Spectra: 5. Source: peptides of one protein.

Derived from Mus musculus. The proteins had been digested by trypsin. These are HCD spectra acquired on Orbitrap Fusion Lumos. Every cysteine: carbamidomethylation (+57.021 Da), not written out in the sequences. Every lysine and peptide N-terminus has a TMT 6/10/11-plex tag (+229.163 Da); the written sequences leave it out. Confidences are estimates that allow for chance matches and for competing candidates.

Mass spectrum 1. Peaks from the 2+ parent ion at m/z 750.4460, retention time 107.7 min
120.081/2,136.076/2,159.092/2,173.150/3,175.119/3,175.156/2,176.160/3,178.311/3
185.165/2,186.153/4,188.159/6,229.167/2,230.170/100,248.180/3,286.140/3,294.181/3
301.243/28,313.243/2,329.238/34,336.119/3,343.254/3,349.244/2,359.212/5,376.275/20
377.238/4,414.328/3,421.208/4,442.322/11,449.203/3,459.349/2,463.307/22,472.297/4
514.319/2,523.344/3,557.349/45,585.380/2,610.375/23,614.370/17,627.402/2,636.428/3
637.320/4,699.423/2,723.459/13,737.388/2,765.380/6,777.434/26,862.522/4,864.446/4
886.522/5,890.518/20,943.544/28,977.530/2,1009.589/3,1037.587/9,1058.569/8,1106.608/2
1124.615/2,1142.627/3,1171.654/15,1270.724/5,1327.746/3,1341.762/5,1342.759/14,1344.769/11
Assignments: 376.275 y1 +K, 463.307 y2 +S, 610.375 y3 +F, 723.459 y4 +L, 886.522 y5 +Y, 943.544 y6 +G, 1058.569 y7 +D, 1171.654 y8 +L, 329.238 b1 +V, 442.322 b2 +L, 557.349 b3 +D, 614.370 b4 +G, 777.434 b5 +Y, 890.518 b6 +L, 1037.587 b7 +F, 1124.615 b8 +S, 1106.608 b8-H2O, 301.243 a1, 414.328 a2, 862.522 a6, 1009.589 a7, 286.140 internal LDG, 336.119 internal DGY, 449.203 internal LDGY, 120.081 imm(F), 136.076 imm(Y), 230.170 whole tag
Top candidate: VLDGYLFSK - secure, 99%

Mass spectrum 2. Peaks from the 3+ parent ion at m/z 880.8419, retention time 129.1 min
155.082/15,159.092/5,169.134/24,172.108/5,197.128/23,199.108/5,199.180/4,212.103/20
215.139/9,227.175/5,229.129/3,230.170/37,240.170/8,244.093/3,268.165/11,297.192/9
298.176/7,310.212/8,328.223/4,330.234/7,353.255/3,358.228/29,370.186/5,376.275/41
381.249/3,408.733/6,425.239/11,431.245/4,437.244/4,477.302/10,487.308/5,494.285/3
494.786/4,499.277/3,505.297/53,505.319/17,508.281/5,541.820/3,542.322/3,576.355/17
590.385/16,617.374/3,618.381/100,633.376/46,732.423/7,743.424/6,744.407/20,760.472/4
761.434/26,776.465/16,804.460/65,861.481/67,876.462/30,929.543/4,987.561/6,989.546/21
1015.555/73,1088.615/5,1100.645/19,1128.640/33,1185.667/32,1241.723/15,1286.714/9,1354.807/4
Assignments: 376.275 y1 +K, 505.319 y2 +E, 576.355 y3 +A, 633.376 y4 +G, 761.434 y5 +Q, 876.462 y6 +D, 989.546 y7 +L, 1088.615 y8 +V, 1185.667 y9 +P, 1286.714 y10 +T, 358.228 b1 +Q, 505.297 b2 +F, 618.381 b3 +L, 804.460 b4 +W, 861.481 b5 +G, 1015.555 b7 +PG, 1128.640 b8 +L, 1241.723 b9 +L, 1354.807 b10 +I, 487.308 y2-H2O, 743.424 y5-H2O, 744.407 y5-NH3, 330.234 a1, 477.302 a2, 590.385 a3, 776.465 a4, 987.561 a7, 1100.645 a8, 155.082 internal GP, 169.134 internal PV-CO, 197.128 internal PV, 199.108 internal TP, 199.180 internal LL-CO, 212.103 internal GPG, 215.139 internal IT, 227.175 internal LL, 244.093 internal DQ, 268.165 internal PGL, 298.176 internal TPV, 310.212 internal PVL, 328.223 internal LIT, 381.249 internal PGLL, 425.239 internal PVLD, 159.092 imm(W), 230.170 whole tag
Top candidate: QFLWGPGLLITPVLDQGAEK - secure, 99%

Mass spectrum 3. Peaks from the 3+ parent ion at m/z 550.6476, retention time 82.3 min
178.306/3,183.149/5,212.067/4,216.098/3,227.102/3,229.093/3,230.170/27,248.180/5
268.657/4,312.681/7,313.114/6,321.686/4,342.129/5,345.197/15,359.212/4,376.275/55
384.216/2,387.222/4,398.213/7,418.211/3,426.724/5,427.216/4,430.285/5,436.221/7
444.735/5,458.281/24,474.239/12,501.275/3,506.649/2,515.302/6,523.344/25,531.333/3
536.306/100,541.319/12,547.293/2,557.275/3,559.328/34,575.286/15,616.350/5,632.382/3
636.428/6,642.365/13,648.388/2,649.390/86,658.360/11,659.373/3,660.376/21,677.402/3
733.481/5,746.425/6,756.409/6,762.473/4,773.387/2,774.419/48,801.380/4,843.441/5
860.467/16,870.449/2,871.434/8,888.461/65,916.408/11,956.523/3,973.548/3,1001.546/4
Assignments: 376.275 y1 +K, 536.306 y2 +C, 268.657 y2++, 649.390 y3 +L, 762.473 y4 +I, 345.197 b1 +D, 458.281 b2 +L, 559.328 b3 +T, 660.376 b4 +T, 774.419 b5 +N, 888.461 b6 +N, 1001.546 b7 +I, 541.319 b3-H2O, 642.365 b4-H2O, 756.409 b5-H2O, 870.449 b6-H2O, 871.434 b6-NH3, 430.285 a2, 531.333 a3, 632.382 a4, 746.425 a5, 860.467 a6, 973.548 a7, 216.098 internal TN, 229.093 internal NN, 230.170 whole tag
Top candidate: DLTTNNILCK - secure, 99%

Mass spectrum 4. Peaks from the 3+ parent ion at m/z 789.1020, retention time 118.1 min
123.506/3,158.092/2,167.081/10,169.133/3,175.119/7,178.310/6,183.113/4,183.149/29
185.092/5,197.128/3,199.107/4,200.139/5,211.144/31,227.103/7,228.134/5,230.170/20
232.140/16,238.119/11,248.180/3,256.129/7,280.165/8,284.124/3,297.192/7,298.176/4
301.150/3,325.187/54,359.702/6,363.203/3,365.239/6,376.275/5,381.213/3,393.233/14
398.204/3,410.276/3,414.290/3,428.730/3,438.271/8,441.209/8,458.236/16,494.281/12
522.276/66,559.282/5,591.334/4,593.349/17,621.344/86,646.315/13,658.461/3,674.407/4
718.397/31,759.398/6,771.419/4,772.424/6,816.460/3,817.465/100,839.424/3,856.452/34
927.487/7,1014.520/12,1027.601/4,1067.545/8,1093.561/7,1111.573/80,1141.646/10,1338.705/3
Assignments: 175.119 y1 +R, 232.140 y2 +G, 458.236 y4 +PE, 559.282 y5 +T, 646.315 y6 +S, 759.398 y7 +L, 856.452 y8 +P, 428.730 y8++, 927.487 y9 +A, 1014.520 y10 +S, 1111.573 y11 +P, 1338.705 y13 +NI, 393.233 b1 +Y, 522.276 b2 +E, 621.344 b3 +V, 718.397 b4 +P, 817.465 b5 +V, 1027.601 b7 +PL, 1141.646 b8 +N, 158.092 y1-NH3, 441.209 y4-NH3, 839.424 y8-NH3, 1093.561 y11-H2O, 365.239 a1, 494.281 a2, 593.349 a3, 167.081 internal PS-H2O, 169.133 internal VP-CO, 183.149 internal PL-CO, 185.092 internal PS, 197.128 internal VP, 199.107 internal TP, 200.139 internal LN-CO, 211.144 internal PL, 227.103 internal PE, 228.134 internal LN, 238.119 internal PSA-H2O, 256.129 internal PSA, 280.165 internal IPS-H2O, 284.124 internal PEG, 298.176 internal IPS, 325.187 internal PLN, 438.271 internal PLNI, 230.170 whole tag
Top candidate: YEVPVPLNIPSAPLSTPEGR - secure, 99%

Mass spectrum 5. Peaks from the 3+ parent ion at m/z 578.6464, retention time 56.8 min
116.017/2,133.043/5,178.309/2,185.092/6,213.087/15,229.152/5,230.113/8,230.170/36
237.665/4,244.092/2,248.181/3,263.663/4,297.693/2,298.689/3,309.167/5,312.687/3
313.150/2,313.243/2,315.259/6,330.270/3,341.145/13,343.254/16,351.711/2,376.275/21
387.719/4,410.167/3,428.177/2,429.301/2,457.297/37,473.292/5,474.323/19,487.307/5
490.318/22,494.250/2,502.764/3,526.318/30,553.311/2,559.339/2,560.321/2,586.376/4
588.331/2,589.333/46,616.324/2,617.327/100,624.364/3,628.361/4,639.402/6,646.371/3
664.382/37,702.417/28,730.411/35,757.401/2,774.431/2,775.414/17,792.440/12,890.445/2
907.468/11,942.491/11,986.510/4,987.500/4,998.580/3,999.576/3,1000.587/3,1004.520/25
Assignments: 376.275 y1 +K, 490.318 y2 +N, 664.382 y4 +SS, 792.440 y5 +Q, 907.468 y6 +D, 1004.520 y7 +P, 502.764 y7++, 343.254 b1 +I, 457.297 b2 +N, 617.327 b3 +C, 730.411 b4 +I, 942.491 b6 +PD, 473.292 y2-NH3, 559.339 y3-H2O, 560.321 y3-NH3, 646.371 y4-H2O, 774.431 y5-H2O, 775.414 y5-NH3, 387.719 y5-H2O++, 890.445 y6-NH3, 986.510 y7-H2O, 987.500 y7-NH3, 494.250 y7-NH3++, 315.259 a1, 429.301 a2, 589.333 a3, 702.417 a4, 185.092 internal PD-CO, 213.087 internal PD, 244.092 internal DQ, 341.145 internal PDQ, 428.177 internal PDQS, 133.043 imm(C(cam)), 230.170 whole tag
Top candidate: INCIPDQSSNK - secure, 99%

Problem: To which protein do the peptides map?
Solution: Sucrase-isomaltase, intestinal (Mgam, A0A571BF69).